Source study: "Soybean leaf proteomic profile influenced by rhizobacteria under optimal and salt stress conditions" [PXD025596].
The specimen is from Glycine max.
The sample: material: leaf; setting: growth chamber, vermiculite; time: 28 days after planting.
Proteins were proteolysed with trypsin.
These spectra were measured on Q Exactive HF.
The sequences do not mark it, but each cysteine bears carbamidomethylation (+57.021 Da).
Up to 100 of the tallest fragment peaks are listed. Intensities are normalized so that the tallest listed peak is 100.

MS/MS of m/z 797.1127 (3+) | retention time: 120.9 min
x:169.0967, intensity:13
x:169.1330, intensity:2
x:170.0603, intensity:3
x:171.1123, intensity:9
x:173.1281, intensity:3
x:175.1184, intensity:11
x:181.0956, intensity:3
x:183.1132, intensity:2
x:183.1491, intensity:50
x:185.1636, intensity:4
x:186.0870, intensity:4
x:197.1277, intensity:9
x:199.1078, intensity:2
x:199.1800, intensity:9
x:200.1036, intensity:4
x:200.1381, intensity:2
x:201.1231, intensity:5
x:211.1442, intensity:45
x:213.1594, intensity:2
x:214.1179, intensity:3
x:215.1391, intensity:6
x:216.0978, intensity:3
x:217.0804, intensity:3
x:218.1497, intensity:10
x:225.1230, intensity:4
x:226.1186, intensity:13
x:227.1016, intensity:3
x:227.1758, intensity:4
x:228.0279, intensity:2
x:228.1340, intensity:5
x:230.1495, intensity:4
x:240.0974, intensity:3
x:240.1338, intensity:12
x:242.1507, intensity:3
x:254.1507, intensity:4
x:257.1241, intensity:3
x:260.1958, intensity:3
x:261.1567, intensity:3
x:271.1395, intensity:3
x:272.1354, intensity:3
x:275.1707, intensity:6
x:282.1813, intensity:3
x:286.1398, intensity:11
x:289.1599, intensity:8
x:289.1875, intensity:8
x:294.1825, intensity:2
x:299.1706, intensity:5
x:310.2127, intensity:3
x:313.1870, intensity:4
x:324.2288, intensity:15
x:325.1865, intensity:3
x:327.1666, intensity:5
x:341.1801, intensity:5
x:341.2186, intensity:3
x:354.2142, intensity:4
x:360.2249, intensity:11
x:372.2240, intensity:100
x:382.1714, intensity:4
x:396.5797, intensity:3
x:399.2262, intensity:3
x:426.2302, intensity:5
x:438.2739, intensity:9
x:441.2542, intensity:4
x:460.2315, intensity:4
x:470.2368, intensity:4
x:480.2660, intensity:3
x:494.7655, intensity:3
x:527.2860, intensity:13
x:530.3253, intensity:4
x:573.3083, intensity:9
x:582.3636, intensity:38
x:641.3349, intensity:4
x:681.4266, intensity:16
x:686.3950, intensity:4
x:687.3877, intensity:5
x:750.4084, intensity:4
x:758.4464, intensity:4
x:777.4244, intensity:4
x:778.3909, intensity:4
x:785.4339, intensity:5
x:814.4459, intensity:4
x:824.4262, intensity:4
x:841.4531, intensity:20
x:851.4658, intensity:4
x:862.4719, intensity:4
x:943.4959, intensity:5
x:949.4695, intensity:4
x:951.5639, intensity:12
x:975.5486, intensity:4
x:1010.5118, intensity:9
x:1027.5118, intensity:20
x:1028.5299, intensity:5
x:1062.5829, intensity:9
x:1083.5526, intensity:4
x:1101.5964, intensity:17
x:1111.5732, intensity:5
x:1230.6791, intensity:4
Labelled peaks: 171.1123 a2 | 181.0956 b2-18 | 199.1078 b2 | 200.1381 y2-18 | 201.1231 y2-17 | 218.1497 y2 | 226.1186 PGA internal | 257.1241 AQG internal | 271.1395 GNV internal | 275.1707 y3 | 299.1706 VAQ internal | 310.2127 VPI internal | 313.1870 NVV internal | 327.1666 PTQ internal | 341.2186 y7(2+) | 354.2142 y4-18 | 372.2240 y4 | 527.2860 b5 | 582.3636 y6 | 681.4266 y7 | 824.4262 b8-17 | 841.4531 b8 | 951.5639 y10 | 1010.5118 b9-17 | 1027.5118 b9 | 1062.5829 y11-17
Candidate: TPTQVSLNWLVAQGNVVPIPGAK, good
Monoisotopic mass: 2388.3165 Da | Explained intensity: 42% | Bond coverage: 10 of 22 | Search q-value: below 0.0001 | Measured neutral mass: 2388.316 Da | Residues the ladder does not order: T1-P2, T3-V5, S6-N8, L10-Q13, G14-V16, P18-I19, A22-K23